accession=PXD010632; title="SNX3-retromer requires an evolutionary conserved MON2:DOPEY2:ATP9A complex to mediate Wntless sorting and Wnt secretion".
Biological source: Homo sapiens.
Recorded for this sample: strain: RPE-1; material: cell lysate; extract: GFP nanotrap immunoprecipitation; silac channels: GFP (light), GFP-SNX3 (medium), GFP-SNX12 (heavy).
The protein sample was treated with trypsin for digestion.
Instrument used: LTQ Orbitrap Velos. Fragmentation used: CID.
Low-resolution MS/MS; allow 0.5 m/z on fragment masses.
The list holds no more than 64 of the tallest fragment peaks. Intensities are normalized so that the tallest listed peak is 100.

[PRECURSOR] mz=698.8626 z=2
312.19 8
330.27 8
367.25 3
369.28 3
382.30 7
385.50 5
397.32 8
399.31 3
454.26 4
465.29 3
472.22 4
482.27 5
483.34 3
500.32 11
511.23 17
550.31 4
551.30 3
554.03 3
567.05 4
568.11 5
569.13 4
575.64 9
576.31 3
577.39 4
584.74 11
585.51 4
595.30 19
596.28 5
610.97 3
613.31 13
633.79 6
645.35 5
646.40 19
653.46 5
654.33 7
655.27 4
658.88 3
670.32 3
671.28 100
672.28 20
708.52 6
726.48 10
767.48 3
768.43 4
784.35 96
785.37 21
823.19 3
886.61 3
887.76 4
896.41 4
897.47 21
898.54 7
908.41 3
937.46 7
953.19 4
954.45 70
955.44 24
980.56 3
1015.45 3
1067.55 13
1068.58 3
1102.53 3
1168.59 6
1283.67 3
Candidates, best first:
1. IDTLGLLC(+57.02)ESNR(+6.02) | firm
Modifications: carbamidomethylation on C8 and a heavy SILAC label on R12 | Explained intensity: 78% | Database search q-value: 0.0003 | Species: Homo sapiens
Marked peaks:
312.19 8 b3-18
330.27 8 b3
367.25 3 ?
369.28 3 ?
382.30 7 y3
385.50 5 ?
397.32 8 ?
399.31 3 ?
454.26 4 ?
465.29 3 ?
472.22 4 a5
482.27 5 b5-18
483.34 3 ?
500.32 11 b5
511.23 17 y4
550.31 4 ?
551.30 3 ?
554.03 3 ?
567.05 4 ?
568.11 5 ?
569.13 4 ?
575.64 9 ?
576.31 3 ?
577.39 4 ?
584.74 11 y10^2
585.51 4 ?
595.30 19 b6-18
596.28 5 b6-18 13C
610.97 3 ?
613.31 13 b6
633.79 6 ?
645.35 5 ?
646.40 19 ?
653.46 5 ?
654.33 7 y5-17
655.27 4 ?
658.88 3 ?
670.32 3 ?
671.28 100 y5
672.28 20 y5 13C
708.52 6 b7-18
726.48 10 b7
767.48 3 ?
768.43 4 ?
784.35 96 y6
785.37 21 y6 13C
823.19 3 ?
886.61 3 b8
887.76 4 ?
896.41 4 ?
897.47 21 y7
898.54 7 y7 13C
908.41 3 ?
937.46 7 y8-17
953.19 4 ?
954.45 70 y8
955.44 24 y8 13C
980.56 3 ?
1015.45 3 b9
1067.55 13 y9
1068.58 3 y9 13C
1102.53 3 b10
1168.59 6 y10
1283.67 3 y11